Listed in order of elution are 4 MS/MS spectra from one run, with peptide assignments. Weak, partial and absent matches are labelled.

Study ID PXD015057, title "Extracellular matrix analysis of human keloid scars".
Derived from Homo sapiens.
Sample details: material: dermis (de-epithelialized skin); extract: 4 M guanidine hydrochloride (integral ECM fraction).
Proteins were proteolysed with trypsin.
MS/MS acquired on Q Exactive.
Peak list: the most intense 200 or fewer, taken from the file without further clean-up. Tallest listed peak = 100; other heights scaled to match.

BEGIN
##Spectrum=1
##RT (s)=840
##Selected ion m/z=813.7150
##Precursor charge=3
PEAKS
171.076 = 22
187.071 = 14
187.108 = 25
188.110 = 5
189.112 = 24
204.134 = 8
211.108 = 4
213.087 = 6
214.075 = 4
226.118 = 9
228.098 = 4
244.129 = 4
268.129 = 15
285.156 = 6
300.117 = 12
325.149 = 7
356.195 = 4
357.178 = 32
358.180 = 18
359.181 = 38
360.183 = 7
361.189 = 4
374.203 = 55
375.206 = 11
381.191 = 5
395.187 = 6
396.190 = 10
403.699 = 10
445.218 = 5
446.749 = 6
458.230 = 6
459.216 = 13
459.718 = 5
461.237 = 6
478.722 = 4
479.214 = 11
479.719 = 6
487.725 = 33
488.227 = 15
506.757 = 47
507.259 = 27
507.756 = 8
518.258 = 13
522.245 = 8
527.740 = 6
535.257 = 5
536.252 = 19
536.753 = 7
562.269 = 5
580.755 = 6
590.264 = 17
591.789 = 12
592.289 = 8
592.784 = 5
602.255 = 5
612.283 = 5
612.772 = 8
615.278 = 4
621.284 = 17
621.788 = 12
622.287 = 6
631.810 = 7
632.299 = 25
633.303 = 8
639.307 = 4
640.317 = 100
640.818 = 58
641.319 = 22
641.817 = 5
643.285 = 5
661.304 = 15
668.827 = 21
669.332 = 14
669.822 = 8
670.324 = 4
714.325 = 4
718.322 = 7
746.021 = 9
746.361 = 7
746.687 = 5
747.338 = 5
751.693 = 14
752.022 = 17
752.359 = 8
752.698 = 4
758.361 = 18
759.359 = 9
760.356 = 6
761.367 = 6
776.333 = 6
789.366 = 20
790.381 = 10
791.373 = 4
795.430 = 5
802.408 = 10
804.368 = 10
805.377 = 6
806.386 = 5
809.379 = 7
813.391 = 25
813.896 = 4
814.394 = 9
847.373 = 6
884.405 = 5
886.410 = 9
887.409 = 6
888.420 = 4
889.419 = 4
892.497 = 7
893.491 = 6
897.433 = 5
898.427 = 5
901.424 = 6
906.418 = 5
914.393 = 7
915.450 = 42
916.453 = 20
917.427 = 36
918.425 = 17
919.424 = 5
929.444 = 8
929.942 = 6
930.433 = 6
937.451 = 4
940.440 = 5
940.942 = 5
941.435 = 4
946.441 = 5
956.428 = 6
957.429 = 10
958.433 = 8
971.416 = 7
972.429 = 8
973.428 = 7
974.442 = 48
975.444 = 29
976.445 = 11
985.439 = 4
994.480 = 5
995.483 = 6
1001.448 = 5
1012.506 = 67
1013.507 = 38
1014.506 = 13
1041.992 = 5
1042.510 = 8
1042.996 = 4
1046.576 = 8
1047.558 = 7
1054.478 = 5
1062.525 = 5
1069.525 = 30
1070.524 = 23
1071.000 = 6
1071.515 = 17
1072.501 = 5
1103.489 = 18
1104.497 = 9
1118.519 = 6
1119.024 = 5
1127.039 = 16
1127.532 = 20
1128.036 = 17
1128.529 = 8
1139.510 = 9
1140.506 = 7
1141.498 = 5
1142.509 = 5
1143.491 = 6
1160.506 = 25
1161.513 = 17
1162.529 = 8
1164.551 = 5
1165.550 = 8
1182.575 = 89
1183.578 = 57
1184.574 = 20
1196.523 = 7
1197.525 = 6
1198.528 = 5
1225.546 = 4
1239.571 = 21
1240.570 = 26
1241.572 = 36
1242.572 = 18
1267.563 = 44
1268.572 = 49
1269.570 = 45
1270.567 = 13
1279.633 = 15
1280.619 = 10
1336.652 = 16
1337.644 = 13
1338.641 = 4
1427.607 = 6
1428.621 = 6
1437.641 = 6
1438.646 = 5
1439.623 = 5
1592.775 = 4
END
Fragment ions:
204.134 y2 +GK
374.203 y4 +P(+15.99)G
461.237 y5 +S
518.258 y6 +G
632.299 y7 +N
802.408 y9 +GI
915.450 y10 +P(+15.99)
458.230 y10++
1012.506 y11 +P
506.757 y11++
1069.525 y12 +G
1182.575 y13 +P(+15.99)
591.789 y13++
1279.633 y14 +P
640.317 y14++
1336.652 y15 +G
668.827 y15++
1592.775 y18 +GAQ
929.444 y21++ +GHA
1041.992 y23++ +PQ
1127.039 y25++ +P(+15.99)G
751.693 y25+++
187.071 b2 +GE
300.117 b3 +P(+15.99)
776.333 b8
847.373 b9 +A
1103.489 b12 +GAQ
1160.506 b13 +G
580.755 b13++
1427.607 b16 +PP(+15.99)G
714.325 b16++
1118.519 b25++
187.108 y2-NH3
244.129 y3-NH3
356.195 y4-H2O
357.178 y4-NH3
615.278 y7-NH3
897.433 y10-H2O
994.480 y11-H2O
995.483 y11-NH3
1164.551 y13-H2O
1165.550 y13-NH3
631.810 y14-NH3++
957.429 b11-H2O
479.214 b11-H2O++
1142.509 b13-H2O
1143.491 b13-NH3
171.076 internal P(+15.99)G
211.108 internal PP(+15.99)
226.118 internal PQ
228.098 internal P(+15.99)GG
268.129 internal P(+15.99)GP
285.156 internal GIN
325.149 internal GPP(+15.99)G
396.190 internal P(+15.99)GPQ
590.264 internal P(+15.99)GPQGH
188.110 y2-NH3 isotope
375.206 y4 isotope
479.719 b11-H2O++ isotope
507.259 y11++ isotope
507.756 y11++ 2nd isotope
592.289 y13++ isotope
633.303 y7 isotope
640.818 y14++ isotope
641.319 y14++ 2nd isotope
641.817 y14++ 3rd isotope
669.332 y15++ isotope
752.022 y25+++ isotope
752.359 y25+++ 2nd isotope
752.698 y25+++ 3rd isotope
916.453 y10 isotope
929.942 y21++ isotope
958.433 b11-H2O isotope
1013.507 y11 isotope
1014.506 y11 2nd isotope
1070.524 y12 isotope
1104.497 b12 isotope
1119.024 b25++ isotope
1127.532 y25++ isotope
1128.036 y25++ 2nd isotope
1128.529 y25++ 3rd isotope
1161.513 b13 isotope
1183.578 y13 isotope
1184.574 y13 2nd isotope
1337.644 y15 isotope
1338.641 y15 2nd isotope
1428.621 b16 isotope
Match: GEP(+15.99)GPQGHAGAQGPP(+15.99)GPP(+15.99)GINGSP(+15.99)GGK
Confidence in the match: likely

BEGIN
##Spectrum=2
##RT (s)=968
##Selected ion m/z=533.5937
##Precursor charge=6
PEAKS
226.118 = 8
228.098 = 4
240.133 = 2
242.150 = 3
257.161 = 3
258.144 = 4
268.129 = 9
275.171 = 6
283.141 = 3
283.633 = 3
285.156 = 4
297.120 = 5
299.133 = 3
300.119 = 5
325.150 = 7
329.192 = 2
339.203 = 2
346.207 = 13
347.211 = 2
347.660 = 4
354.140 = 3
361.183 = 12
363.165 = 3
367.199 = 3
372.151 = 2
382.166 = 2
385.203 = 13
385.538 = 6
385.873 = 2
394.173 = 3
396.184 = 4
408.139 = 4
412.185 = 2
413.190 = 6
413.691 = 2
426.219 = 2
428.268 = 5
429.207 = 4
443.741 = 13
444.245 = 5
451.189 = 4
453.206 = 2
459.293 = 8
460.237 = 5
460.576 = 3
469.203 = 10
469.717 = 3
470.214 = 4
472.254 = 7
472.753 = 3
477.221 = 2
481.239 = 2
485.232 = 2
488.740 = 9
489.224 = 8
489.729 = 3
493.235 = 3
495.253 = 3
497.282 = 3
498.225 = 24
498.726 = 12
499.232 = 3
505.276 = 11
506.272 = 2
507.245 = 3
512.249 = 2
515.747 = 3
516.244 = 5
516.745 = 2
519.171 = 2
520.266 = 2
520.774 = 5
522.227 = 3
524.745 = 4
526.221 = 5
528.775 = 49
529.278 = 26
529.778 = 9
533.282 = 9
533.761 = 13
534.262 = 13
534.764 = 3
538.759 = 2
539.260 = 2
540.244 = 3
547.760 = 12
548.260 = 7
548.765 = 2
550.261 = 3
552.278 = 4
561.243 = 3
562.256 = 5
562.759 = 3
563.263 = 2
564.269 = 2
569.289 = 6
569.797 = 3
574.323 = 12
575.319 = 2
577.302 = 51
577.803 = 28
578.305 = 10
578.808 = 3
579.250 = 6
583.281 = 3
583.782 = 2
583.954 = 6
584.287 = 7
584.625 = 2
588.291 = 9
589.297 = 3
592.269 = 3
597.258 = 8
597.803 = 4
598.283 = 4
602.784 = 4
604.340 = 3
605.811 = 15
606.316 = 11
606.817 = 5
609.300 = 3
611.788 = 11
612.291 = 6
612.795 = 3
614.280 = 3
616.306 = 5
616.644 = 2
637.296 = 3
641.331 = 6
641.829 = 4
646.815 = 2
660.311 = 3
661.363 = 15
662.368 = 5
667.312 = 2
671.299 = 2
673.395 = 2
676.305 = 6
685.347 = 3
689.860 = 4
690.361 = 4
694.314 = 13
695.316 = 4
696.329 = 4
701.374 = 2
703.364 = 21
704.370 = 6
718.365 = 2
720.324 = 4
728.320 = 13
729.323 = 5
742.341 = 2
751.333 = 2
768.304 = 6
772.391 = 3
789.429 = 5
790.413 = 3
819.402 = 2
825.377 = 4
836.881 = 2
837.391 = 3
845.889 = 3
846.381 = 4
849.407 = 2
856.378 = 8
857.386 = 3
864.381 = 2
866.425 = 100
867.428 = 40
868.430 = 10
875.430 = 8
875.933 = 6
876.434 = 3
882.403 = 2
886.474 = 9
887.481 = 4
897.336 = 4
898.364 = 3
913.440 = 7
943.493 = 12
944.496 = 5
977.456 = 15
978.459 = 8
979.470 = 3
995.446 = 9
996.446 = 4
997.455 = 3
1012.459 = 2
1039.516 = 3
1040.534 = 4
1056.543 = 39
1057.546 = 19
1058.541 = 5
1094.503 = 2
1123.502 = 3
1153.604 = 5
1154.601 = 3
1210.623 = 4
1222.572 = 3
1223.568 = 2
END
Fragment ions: none
Match: unidentified

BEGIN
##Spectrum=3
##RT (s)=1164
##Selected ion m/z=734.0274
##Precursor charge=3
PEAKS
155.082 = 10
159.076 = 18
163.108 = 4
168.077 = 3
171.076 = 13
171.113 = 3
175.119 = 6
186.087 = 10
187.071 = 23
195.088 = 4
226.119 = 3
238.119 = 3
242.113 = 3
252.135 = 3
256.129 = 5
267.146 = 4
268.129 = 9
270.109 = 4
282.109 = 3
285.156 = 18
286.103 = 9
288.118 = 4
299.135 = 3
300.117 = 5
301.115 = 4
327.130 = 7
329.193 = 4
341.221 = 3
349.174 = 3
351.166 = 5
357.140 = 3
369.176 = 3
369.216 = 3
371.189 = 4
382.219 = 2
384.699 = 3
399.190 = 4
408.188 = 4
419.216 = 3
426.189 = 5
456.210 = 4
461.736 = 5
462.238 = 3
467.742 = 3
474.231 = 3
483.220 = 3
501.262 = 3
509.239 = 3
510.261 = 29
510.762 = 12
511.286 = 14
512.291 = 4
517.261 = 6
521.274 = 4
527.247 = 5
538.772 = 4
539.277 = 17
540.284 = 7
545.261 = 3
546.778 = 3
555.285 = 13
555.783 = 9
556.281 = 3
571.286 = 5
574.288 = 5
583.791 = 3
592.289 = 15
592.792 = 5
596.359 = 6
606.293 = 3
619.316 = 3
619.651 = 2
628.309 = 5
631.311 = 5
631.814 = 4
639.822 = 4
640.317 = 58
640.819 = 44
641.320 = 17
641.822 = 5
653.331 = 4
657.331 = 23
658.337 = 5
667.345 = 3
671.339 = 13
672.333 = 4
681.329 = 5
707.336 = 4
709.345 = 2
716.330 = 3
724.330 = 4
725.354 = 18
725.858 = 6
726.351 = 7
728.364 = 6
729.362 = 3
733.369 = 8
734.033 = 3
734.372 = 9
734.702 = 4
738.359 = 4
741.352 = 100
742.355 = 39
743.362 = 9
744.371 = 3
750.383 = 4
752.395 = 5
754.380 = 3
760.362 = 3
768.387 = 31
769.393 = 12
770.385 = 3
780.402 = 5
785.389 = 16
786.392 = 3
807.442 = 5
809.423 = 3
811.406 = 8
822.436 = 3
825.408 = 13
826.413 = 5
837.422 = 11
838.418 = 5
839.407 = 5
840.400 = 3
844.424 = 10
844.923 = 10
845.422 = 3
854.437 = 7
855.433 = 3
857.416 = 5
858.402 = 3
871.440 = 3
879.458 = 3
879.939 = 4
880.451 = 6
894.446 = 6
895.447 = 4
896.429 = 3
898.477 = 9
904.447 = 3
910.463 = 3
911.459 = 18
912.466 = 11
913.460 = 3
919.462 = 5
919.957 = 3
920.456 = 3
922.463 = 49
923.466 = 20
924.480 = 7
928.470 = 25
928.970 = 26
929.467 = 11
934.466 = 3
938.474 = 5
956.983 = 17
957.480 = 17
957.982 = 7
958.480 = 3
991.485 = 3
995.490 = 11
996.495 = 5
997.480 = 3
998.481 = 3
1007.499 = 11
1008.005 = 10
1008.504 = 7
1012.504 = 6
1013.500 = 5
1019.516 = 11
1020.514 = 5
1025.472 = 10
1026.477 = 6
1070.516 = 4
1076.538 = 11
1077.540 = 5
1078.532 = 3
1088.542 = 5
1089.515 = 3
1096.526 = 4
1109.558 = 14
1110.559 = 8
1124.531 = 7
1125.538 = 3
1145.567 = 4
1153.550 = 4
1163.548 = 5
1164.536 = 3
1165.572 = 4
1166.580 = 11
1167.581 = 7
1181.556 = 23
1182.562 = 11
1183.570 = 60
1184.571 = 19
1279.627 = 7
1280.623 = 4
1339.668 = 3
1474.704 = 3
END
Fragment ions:
517.261 y5
574.288 y6 +G
671.339 y7 +P
768.387 y8 +P
384.699 y8++
825.408 y9 +G
922.463 y10 +P
461.736 y10++
1019.516 y11 +P
510.261 y11++
1076.538 y12 +G
538.772 y12++
681.329 y15++ +GEV
1474.704 y16 +P(+15.99)
844.424 y18++ +GR
879.939 y19++ +A
928.470 y20++ +P
956.983 y21++ +G
1007.499 y22++ +T
187.071 b2 +GE
288.118 b3 +T
839.407 b9
896.429 b10 +G
1025.472 b11 +E
1124.531 b12 +V
1181.556 b13 +G
653.331 y7-H2O
750.383 y8-H2O
904.447 y10-H2O
501.262 y11-H2O++
672.333 y15-H2O++
871.440 y19-NH3++
919.462 y20-H2O++
270.109 b3-H2O
327.130 b4-H2O
1163.548 b13-H2O
1164.536 b13-NH3
159.076 a2
811.406 a9
226.119 internal GPA
238.119 internal TGP-H2O
242.113 internal GP(+15.99)A
252.135 internal GPP
256.129 internal TGP
268.129 internal PGP(+15.99)
282.109 internal P(+15.99)GE-H2O
299.135 internal GP(+15.99)AG
300.117 internal P(+15.99)GE
382.219 internal PAGR
399.190 internal P(+15.99)GEV
456.210 internal P(+15.99)GEVG
462.238 y10++ isotope
510.762 y11++ isotope
769.393 y8 isotope
826.413 y9 isotope
844.923 y18++ isotope
845.422 y18++ 2nd isotope
919.957 y20-H2O++ isotope
920.456 y20-H2O++ 2nd isotope
923.466 y10 isotope
928.970 y20++ isotope
929.467 y20++ 2nd isotope
957.480 y21++ isotope
957.982 y21++ 2nd isotope
958.480 y21++ 3rd isotope
1008.005 y22++ isotope
1008.504 y22++ 2nd isotope
1020.514 y11 isotope
1026.477 b11 isotope
1077.540 y12 isotope
1125.538 b12 isotope
1182.562 b13 isotope
Match: GETGPAGRP(+15.99)GEVGPPGPPGP(+15.99)AGEK
Confidence in the match: likely

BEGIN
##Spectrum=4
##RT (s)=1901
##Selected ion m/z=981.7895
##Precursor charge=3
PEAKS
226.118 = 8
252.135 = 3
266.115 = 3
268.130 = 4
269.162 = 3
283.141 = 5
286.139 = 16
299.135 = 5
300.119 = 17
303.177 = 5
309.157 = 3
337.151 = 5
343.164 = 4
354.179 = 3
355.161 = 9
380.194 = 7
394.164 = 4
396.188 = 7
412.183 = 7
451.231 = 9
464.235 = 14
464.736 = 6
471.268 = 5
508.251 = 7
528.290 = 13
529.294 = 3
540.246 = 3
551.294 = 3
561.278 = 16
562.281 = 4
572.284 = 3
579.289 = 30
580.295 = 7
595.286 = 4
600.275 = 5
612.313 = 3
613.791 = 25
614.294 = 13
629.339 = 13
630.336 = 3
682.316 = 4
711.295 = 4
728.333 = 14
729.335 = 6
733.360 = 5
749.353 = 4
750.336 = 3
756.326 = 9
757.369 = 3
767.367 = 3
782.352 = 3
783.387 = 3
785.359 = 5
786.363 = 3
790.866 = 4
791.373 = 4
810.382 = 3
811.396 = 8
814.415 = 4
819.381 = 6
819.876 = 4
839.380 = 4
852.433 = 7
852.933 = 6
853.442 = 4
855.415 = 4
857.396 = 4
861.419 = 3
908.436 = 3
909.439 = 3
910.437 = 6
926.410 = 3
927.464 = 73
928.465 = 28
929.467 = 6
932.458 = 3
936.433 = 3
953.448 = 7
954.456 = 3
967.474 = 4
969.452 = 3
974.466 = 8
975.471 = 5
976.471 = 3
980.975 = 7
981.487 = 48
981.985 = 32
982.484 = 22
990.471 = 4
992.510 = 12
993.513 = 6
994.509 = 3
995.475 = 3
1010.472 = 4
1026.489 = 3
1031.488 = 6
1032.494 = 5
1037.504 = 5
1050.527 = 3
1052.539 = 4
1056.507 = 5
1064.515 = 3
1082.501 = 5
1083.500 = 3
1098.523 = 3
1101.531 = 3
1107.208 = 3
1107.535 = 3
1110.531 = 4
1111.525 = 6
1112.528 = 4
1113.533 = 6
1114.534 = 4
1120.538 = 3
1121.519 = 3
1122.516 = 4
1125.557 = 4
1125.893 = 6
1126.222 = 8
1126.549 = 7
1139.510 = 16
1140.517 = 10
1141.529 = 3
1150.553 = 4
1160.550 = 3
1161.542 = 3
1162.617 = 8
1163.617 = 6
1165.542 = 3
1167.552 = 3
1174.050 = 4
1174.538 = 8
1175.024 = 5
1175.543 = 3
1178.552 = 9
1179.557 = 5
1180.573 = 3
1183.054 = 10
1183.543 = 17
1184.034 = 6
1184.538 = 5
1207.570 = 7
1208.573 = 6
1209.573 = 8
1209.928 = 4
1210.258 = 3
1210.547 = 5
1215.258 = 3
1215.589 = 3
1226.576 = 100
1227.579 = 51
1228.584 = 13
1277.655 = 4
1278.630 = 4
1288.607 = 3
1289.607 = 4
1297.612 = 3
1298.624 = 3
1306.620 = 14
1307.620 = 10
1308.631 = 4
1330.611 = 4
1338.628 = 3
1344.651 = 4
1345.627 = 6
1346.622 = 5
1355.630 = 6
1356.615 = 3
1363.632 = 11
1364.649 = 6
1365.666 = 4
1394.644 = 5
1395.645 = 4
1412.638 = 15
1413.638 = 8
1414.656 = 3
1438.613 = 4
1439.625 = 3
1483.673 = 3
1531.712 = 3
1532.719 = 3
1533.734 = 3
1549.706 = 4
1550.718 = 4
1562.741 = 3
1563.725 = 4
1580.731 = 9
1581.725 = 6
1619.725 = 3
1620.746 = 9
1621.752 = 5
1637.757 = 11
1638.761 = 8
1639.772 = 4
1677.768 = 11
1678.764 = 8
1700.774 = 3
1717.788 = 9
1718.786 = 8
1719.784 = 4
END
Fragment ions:
303.177 y3 +GAR
471.268 y5 +PA
528.290 y6 +G
629.339 y7 +T
814.415 y9 +GQ
927.464 y10 +P(+15.99)
464.235 y10++
1056.507 y11 +E
1113.533 y12 +G
1226.576 y13 +P(+15.99)
613.791 y13++
1355.630 y14 +E
1412.638 y15 +G
1483.673 y16 +A
1580.731 y17 +P
790.866 y17++
1637.757 y18 +G
819.381 y18++
1183.054 y25++
252.135 b3 +GPP
309.157 b4 +G
380.194 b5 +A
451.231 b6 +A
508.251 b7 +G
579.289 b8 +A
749.353 b10 +P(+15.99)G
974.466 b12 +PQ
1031.488 b13 +G
1178.552 b14 +F
1306.620 b15 +Q
1363.632 b16 +G
1531.712 b18 +PA
1717.788 b20 +GE
612.313 y7-NH3
909.439 y10-H2O
910.437 y10-NH3
1394.644 y15-H2O
1562.741 y17-H2O
1563.725 y17-NH3
782.352 y17-NH3++
1619.725 y18-H2O
1620.746 y18-NH3
810.382 y18-H2O++
1174.050 y25-H2O++
1174.538 y25-NH3++
561.278 b8-H2O
1160.550 b14-H2O
1288.607 b15-H2O
1289.607 b15-NH3
1345.627 b16-H2O
1700.774 b20-NH3
551.294 a8
1278.630 a15
226.118 internal PQ
268.130 internal P(+15.99)GP
283.141 internal GPQ
299.135 internal P(+15.99)GQ
300.119 internal GEP(+15.99)
354.179 internal QGPA
355.161 internal PAGE
396.188 internal P(+15.99)GPQ
600.275 internal P(+15.99)GPQGF
464.736 y10++ isotope
529.294 y6 isotope
562.281 b8-H2O isotope
580.295 b8 isotope
614.294 y13++ isotope
630.336 y7 isotope
791.373 y17++ isotope
819.876 y18++ isotope
928.465 y10 isotope
929.467 y10 2nd isotope
975.471 b12 isotope
976.471 b12 2nd isotope
1032.494 b13 isotope
1114.534 y12 isotope
1179.557 b14 isotope
1227.579 y13 isotope
1228.584 y13 2nd isotope
1307.620 b15 isotope
1308.631 b15 2nd isotope
1346.622 b16-H2O isotope
1395.645 y15-H2O isotope
1413.638 y15 isotope
1532.719 b18 isotope
1533.734 b18 2nd isotope
1581.725 y17 isotope
1621.752 y18-NH3 isotope
1638.761 y18 isotope
1639.772 y18 2nd isotope
1718.786 b20 isotope
1719.784 b20 2nd isotope
Match: GPPGAAGAP(+15.99)GPQGFQGPAGEP(+15.99)GEP(+15.99)GQTGPAGAR
Confidence in the match: likely
Close rivals: GPPGAAGAPGP(+15.99)QGFQGPAGEP(+15.99)GEP(+15.99)GQTGPAGAR (unlikely)